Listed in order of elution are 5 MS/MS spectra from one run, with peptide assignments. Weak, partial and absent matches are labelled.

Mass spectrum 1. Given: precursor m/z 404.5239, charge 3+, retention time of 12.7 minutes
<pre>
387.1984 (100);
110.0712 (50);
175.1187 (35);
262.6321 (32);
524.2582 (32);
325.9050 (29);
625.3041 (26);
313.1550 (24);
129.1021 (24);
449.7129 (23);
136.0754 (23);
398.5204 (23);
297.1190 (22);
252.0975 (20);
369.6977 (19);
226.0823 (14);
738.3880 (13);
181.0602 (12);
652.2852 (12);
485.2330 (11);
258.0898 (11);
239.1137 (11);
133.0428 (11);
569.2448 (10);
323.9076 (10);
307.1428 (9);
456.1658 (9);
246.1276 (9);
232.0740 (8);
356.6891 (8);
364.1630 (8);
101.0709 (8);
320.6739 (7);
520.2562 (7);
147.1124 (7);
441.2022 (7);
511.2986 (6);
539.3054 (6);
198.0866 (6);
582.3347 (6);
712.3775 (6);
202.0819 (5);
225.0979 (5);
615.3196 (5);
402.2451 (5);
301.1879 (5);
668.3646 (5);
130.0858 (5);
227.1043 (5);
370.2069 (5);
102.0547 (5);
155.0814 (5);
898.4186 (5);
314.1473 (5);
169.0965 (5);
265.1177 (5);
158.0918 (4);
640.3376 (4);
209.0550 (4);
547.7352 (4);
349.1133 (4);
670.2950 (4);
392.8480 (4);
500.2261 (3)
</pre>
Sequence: QNAC[Carbamidomethyl]LTHPDR
Chance of being right: 0.99
Modified residues: carbamidomethylation on C4; Elemental formula: C48H78N18O17S; Calculated mass: 1210.5513 Da; Precursor neutral mass: 1210.550 Da; Termini: one end was not made by the enzyme
Fragment ions:
<pre>
387.1984 (100) = y3;
110.0712 (50) = immonium H;
175.1187 (35) = y1;
262.6321 (32) = y4^2;
524.2582 (32) = y4;
325.9050 (29) = ?;
625.3041 (26) = y5;
313.1550 (24) = y5^2;
129.1021 (24) = ?;
449.7129 (23) = y7^2;
136.0754 (23) = ?;
398.5204 (23) = precursor-H2O^3;
297.1190 (22) = b3-NH3;
252.0975 (20) = ?;
369.6977 (19) = y6^2;
226.0823 (14) = b2-NH3;
738.3880 (13) = y6;
181.0602 (12) = ?;
652.2852 (12) = ?;
485.2330 (11) = y8^2;
258.0898 (11) = ?;
239.1137 (11) = int(TH);
133.0428 (11) = immonium C(cam);
569.2448 (10) = b5-H2O;
323.9076 (10) = ?;
307.1428 (9) = ?;
456.1658 (9) = b4-H2O;
246.1276 (9) = ?;
232.0740 (8) = int(AC[Carbamidomethyl]);
356.6891 (8) = ?;
364.1630 (8) = ?;
101.0709 (8) = a1;
320.6739 (7) = ?;
520.2562 (7) = ?;
147.1124 (7) = ?;
441.2022 (7) = y7-NH3^2;
511.2986 (6) = ?;
539.3054 (6) = ?;
198.0866 (6) = ?;
582.3347 (6) = ?;
712.3775 (6) = ?;
202.0819 (5) = ?;
225.0979 (5) = b2-H2O;
615.3196 (5) = ?;
402.2451 (5) = ?;
301.1879 (5) = ?;
668.3646 (5) = ?;
130.0858 (5) = ?;
227.1043 (5) = ?;
370.2069 (5) = ?;
102.0547 (5) = ?;
155.0814 (5) = ?;
898.4186 (5) = y7;
314.1473 (5) = b3;
169.0965 (5) = ?;
265.1177 (5) = ?;
158.0918 (4) = y1-NH3;
640.3376 (4) = ?;
209.0550 (4) = ?;
547.7352 (4) = ?;
349.1133 (4) = ?;
670.2950 (4) = b6-H2O;
392.8480 (4) = ?;
500.2261 (3) = ?
</pre>

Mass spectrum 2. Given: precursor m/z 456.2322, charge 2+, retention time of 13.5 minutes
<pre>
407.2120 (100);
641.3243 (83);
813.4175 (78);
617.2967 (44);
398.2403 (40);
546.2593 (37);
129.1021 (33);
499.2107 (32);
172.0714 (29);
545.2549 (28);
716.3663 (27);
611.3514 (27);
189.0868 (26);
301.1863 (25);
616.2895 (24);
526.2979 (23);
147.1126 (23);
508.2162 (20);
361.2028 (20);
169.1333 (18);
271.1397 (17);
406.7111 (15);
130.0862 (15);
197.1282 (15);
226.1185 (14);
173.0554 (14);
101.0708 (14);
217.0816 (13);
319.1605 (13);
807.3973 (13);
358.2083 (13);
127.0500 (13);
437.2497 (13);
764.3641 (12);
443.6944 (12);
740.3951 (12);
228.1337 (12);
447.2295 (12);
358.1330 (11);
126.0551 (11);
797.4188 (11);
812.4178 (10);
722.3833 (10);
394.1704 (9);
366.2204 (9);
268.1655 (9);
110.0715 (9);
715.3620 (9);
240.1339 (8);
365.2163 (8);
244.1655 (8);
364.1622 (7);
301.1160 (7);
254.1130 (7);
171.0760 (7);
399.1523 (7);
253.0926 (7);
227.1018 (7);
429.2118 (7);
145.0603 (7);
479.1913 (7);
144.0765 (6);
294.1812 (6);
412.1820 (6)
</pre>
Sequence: NGVDGAPGPK
Chance of being right: 0.99
Modified residues: none; Elemental formula: C38H62N12O14; Calculated mass: 910.4508 Da; Precursor neutral mass: 910.450 Da; Termini: one end was not made by the enzyme
Fragment ions:
<pre>
407.2120 (100) = ?;
641.3243 (83) = y7;
813.4175 (78) = ?;
617.2967 (44) = ?;
398.2403 (40) = y4;
546.2593 (37) = ?;
129.1021 (33) = y1-H2O;
499.2107 (32) = ?;
172.0714 (29) = b2;
545.2549 (28) = ?;
716.3663 (27) = ?;
611.3514 (27) = ?;
189.0868 (26) = ?;
301.1863 (25) = y3;
616.2895 (24) = ?;
526.2979 (23) = y6;
147.1126 (23) = y1;
508.2162 (20) = ?;
361.2028 (20) = ?;
169.1333 (18) = ?;
271.1397 (17) = b3;
406.7111 (15) = ?;
130.0862 (15) = y1-NH3;
197.1282 (15) = ?;
226.1185 (14) = int(GAP);
173.0554 (14) = ?;
101.0708 (14) = ?;
217.0816 (13) = ?;
319.1605 (13) = ?;
807.3973 (13) = ?;
358.2083 (13) = ?;
127.0500 (13) = ?;
437.2497 (13) = ?;
764.3641 (12) = ?;
443.6944 (12) = ?;
740.3951 (12) = y8;
228.1337 (12) = ?;
447.2295 (12) = precursor-H2O^2;
358.1330 (11) = ?;
126.0551 (11) = ?;
797.4188 (11) = y9;
812.4178 (10) = ?;
722.3833 (10) = y8-H2O;
394.1704 (9) = ?;
366.2204 (9) = ?;
268.1655 (9) = ?;
110.0715 (9) = ?;
715.3620 (9) = ?;
240.1339 (8) = ?;
365.2163 (8) = ?;
244.1655 (8) = y2;
364.1622 (7) = ?;
301.1160 (7) = ?;
254.1130 (7) = b3-NH3;
171.0760 (7) = ?;
399.1523 (7) = ?;
253.0926 (7) = ?;
227.1018 (7) = ?;
429.2118 (7) = ?;
145.0603 (7) = ?;
479.1913 (7) = ?;
144.0765 (6) = a2;
294.1812 (6) = ?;
412.1820 (6) = ?
</pre>

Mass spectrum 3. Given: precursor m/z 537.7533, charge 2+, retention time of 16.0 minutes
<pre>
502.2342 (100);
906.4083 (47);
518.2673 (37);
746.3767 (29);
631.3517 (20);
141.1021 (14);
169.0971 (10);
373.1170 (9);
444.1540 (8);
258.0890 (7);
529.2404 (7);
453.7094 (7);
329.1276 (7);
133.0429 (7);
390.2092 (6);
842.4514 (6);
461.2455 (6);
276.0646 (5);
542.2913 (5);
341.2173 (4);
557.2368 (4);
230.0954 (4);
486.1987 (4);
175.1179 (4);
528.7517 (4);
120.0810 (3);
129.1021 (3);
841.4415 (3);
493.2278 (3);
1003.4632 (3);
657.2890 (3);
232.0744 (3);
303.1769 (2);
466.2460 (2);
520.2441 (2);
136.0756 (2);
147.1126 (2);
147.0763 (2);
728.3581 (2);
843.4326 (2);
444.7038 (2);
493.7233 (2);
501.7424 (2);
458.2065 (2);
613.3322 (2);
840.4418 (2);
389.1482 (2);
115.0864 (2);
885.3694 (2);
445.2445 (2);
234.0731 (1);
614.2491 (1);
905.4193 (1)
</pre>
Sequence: APC[Carbamidomethyl]DLGASQR
Chance of being right: 0.99
Modified residues: carbamidomethylation on C3; Elemental formula: C42H71N15O16S; Calculated mass: 1073.4924 Da; Precursor neutral mass: 1073.492 Da; Termini: one end was not made by the enzyme
Fragment ions:
<pre>
502.2342 (100) = y9^2;
906.4083 (47) = y8;
518.2673 (37) = y5;
746.3767 (29) = y7;
631.3517 (20) = y6;
141.1021 (14) = a2;
169.0971 (10) = b2;
373.1170 (9) = int(PC[Carbamidomethyl]D);
444.1540 (8) = b4;
258.0890 (7) = int(PC[Carbamidomethyl]);
529.2404 (7) = precursor-NH3^2;
453.7094 (7) = y8^2;
329.1276 (7) = b3;
133.0429 (7) = immonium C(cam);
390.2092 (6) = y3;
842.4514 (6) = ?;
461.2455 (6) = y4;
276.0646 (5) = int(C[Carbamidomethyl]D);
542.2913 (5) = ?;
341.2173 (4) = ?;
557.2368 (4) = b5;
230.0954 (4) = int(PC[Carbamidomethyl]-CO);
486.1987 (4) = int(PC[Carbamidomethyl]DL);
175.1179 (4) = y1;
528.7517 (4) = precursor-H2O^2;
120.0810 (3) = ?;
129.1021 (3) = ?;
841.4415 (3) = ?;
493.2278 (3) = y9-H2O^2;
1003.4632 (3) = y9;
657.2890 (3) = ?;
232.0744 (3) = ?;
303.1769 (2) = y2;
466.2460 (2) = ?;
520.2441 (2) = ?;
136.0756 (2) = ?;
147.1126 (2) = ?;
147.0763 (2) = ?;
728.3581 (2) = ?;
843.4326 (2) = ?;
444.7038 (2) = y8-H2O^2;
493.7233 (2) = y9-NH3^2;
501.7424 (2) = ?;
458.2065 (2) = ?;
613.3322 (2) = ?;
840.4418 (2) = ?;
389.1482 (2) = int(C[Carbamidomethyl]DL);
115.0864 (2) = ?;
885.3694 (2) = ?;
445.2445 (2) = ?;
234.0731 (1) = ?;
614.2491 (1) = ?;
905.4193 (1) = ?
</pre>

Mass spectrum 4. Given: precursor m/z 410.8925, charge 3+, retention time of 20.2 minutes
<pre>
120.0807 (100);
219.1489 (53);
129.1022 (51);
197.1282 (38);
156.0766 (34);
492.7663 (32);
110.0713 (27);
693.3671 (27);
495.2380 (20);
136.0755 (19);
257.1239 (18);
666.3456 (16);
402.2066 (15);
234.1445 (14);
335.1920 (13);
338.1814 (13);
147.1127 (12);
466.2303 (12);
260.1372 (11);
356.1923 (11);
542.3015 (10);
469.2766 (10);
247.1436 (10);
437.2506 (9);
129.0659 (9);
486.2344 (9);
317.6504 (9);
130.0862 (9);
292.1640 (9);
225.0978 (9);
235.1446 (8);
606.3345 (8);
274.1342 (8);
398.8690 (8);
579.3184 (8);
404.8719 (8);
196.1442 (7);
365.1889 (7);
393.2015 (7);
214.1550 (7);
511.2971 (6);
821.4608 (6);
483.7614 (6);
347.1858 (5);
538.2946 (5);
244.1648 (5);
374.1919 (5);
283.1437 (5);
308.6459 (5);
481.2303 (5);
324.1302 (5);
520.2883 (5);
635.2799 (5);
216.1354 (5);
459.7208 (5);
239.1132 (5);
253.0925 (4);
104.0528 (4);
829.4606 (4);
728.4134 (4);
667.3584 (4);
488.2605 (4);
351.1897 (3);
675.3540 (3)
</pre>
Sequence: FVYKSHLVTH
Chance of being right: 0.99
Modified residues: none; Elemental formula: C59H87N15O14; Calculated mass: 1229.6557 Da; Precursor neutral mass: 1229.656 Da; Termini: one end was not made by the enzyme
Fragment ions:
<pre>
120.0807 (100) = immonium F;
219.1489 (53) = a2;
129.1022 (51) = ?;
197.1282 (38) = ?;
156.0766 (34) = y1;
492.7663 (32) = y8^2;
110.0713 (27) = immonium H;
693.3671 (27) = y6;
495.2380 (20) = ?;
136.0755 (19) = immonium Y;
257.1239 (18) = y2;
666.3456 (16) = ?;
402.2066 (15) = ?;
234.1445 (14) = ?;
335.1920 (13) = ?;
338.1814 (13) = y3-H2O;
147.1127 (12) = ?;
466.2303 (12) = ?;
260.1372 (11) = ?;
356.1923 (11) = y3;
542.3015 (10) = y9^2;
469.2766 (10) = y4;
247.1436 (10) = b2;
437.2506 (9) = int(SHLV);
129.0659 (9) = y2^2;
486.2344 (9) = ?;
317.6504 (9) = ?;
130.0862 (9) = ?;
292.1640 (9) = int(YK);
225.0978 (9) = int(SH);
235.1446 (8) = y4^2;
606.3345 (8) = y5;
274.1342 (8) = ?;
398.8690 (8) = ?;
579.3184 (8) = ?;
404.8719 (8) = ?;
196.1442 (7) = ?;
365.1889 (7) = ?;
393.2015 (7) = ?;
214.1550 (7) = ?;
511.2971 (6) = ?;
821.4608 (6) = y7;
483.7614 (6) = y8-H2O^2;
347.1858 (5) = y6^2;
538.2946 (5) = ?;
244.1648 (5) = ?;
374.1919 (5) = ?;
283.1437 (5) = ?;
308.6459 (5) = ?;
481.2303 (5) = ?;
324.1302 (5) = ?;
520.2883 (5) = b4-H2O;
635.2799 (5) = ?;
216.1354 (5) = int(KS);
459.7208 (5) = ?;
239.1132 (5) = y2-H2O;
253.0925 (4) = ?;
104.0528 (4) = ?;
829.4606 (4) = ?;
728.4134 (4) = ?;
667.3584 (4) = ?;
488.2605 (4) = ?;
351.1897 (3) = ?;
675.3540 (3) = y6-H2O
</pre>

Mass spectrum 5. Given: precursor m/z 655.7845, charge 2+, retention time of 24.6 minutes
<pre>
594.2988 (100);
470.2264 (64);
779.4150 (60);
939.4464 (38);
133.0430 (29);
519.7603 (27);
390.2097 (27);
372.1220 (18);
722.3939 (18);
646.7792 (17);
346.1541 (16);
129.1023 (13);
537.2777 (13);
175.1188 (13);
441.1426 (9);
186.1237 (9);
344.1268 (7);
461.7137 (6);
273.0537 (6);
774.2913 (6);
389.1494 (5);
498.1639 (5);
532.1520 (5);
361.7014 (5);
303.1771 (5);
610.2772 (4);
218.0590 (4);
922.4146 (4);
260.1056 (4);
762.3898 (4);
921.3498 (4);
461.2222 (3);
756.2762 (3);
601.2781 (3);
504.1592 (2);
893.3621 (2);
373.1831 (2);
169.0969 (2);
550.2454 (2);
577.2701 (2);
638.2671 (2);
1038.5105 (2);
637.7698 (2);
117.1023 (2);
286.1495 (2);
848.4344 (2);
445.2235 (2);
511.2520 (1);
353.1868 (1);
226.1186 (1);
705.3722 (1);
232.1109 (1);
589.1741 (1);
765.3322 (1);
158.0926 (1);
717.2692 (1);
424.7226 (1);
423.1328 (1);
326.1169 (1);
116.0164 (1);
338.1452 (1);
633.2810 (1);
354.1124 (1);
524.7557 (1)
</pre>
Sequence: C[Pyro-carbamidomethyl]EVC[Carbamidomethyl]GKGFSQR
Chance of being right: 0.75
Precursor neutral mass: 1309.554 Da
Fragment ions:
<pre>
594.2988 (100) = y5;
470.2264 (64) = y8^2;
779.4150 (60) = y7;
939.4464 (38) = y8;
133.0430 (29) = immonium C(cam);
519.7603 (27) = y9^2;
390.2097 (27) = y3;
372.1220 (18) = b3;
722.3939 (18) = y6;
646.7792 (17) = precursor-H2O^2;
346.1541 (16) = int(C[Carbamidomethyl]GK);
129.1023 (13) = ?;
537.2777 (13) = y4;
175.1188 (13) = y1;
441.1426 (9) = ?;
186.1237 (9) = int(GK);
344.1268 (7) = a3;
461.7137 (6) = y8-NH3^2;
273.0537 (6) = b2;
774.2913 (6) = b7;
389.1494 (5) = int(EVC[Carbamidomethyl]);
498.1639 (5) = ?;
532.1520 (5) = b4;
361.7014 (5) = y6^2;
303.1771 (5) = y2;
610.2772 (4) = ?;
218.0590 (4) = int(C[Carbamidomethyl]G);
922.4146 (4) = y8-NH3;
260.1056 (4) = int(VC[Carbamidomethyl]);
762.3898 (4) = y7-NH3;
921.3498 (4) = b8;
461.2222 (3) = y8-H2O^2;
756.2762 (3) = b7-H2O;
601.2781 (3) = ?;
504.1592 (2) = a4;
893.3621 (2) = a8;
373.1831 (2) = y3-NH3;
169.0969 (2) = ?;
550.2454 (2) = ?;
577.2701 (2) = y5-NH3;
638.2671 (2) = ?;
1038.5105 (2) = y9;
637.7698 (2) = ?;
117.1023 (2) = ?;
286.1495 (2) = y2-NH3;
848.4344 (2) = ?;
445.2235 (2) = int(VC[Carbamidomethyl]GK);
511.2520 (1) = y9-NH3^2;
353.1868 (1) = y6-NH3^2;
226.1186 (1) = ?;
705.3722 (1) = y6-NH3;
232.1109 (1) = int(VC[Carbamidomethyl]-CO);
589.1741 (1) = b5;
765.3322 (1) = ?;
158.0926 (1) = y1-NH3;
717.2692 (1) = b6;
424.7226 (1) = ?;
423.1328 (1) = ?;
326.1169 (1) = ?;
116.0164 (1) = a1;
338.1452 (1) = ?;
633.2810 (1) = ?;
354.1124 (1) = b3-H2O;
524.7557 (1) = ?
</pre>

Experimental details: Sample conditions: run type: standard; material: synthetic tryptic peptide pool. Run on Orbitrap Fusion ETD, fragmented with HCD. No biological sample was used; the peptides were synthesised.